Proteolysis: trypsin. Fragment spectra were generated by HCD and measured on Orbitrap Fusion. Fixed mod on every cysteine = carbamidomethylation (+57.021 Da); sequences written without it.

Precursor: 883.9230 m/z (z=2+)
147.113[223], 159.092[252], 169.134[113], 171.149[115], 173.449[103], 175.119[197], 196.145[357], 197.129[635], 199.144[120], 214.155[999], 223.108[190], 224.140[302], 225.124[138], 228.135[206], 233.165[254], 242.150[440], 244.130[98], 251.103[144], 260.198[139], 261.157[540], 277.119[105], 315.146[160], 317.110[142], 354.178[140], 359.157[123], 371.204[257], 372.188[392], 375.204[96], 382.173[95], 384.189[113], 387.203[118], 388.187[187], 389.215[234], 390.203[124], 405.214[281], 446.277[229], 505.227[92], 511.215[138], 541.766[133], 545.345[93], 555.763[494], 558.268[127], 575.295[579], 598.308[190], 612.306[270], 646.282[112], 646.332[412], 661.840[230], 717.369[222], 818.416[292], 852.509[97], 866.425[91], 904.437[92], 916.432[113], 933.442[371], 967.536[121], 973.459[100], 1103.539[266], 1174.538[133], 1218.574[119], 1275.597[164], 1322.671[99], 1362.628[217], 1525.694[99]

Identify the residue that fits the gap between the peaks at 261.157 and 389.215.
Delta = 128.058; match: glutamine (Q) (residue mass 128.059).

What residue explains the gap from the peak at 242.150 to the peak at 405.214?
The residue mass of tyrosine (Y) is 163.063, which matches the gap of 163.064.

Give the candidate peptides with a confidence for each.
QLYSGN(+0.98)GIDTAAWQNK [0.99]

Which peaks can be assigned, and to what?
{"y1": 147.113, "immonium W": 159.092, "a2": 214.155, "internal-YS-CO": 223.108, "b2-H2O": 224.140, "b2-NH3": 225.124, "b2": 242.150, "y2-NH3": 244.130, "internal-YS": 251.103, "y2": 261.157, "internal-WQ": 315.146, "internal-SGN(+0.98)G": 317.110, "internal-DTAA": 359.157, "y3-H2O": 371.204, "y3-NH3": 372.188, "b3-H2O": 387.203, "b3-NH3": 388.187, "y3": 389.215, "b3": 405.214, "y4-NH3": 558.268, "y4": 575.295, "b6-H2O": 646.282, "y5": 646.332, "y6": 717.369, "y7": 818.416, "y8": 933.442, "b12-H2O": 1174.538, "y11": 1218.574, "y12": 1275.597, "y13": 1362.628, "y14": 1525.694}

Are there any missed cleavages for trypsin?
No.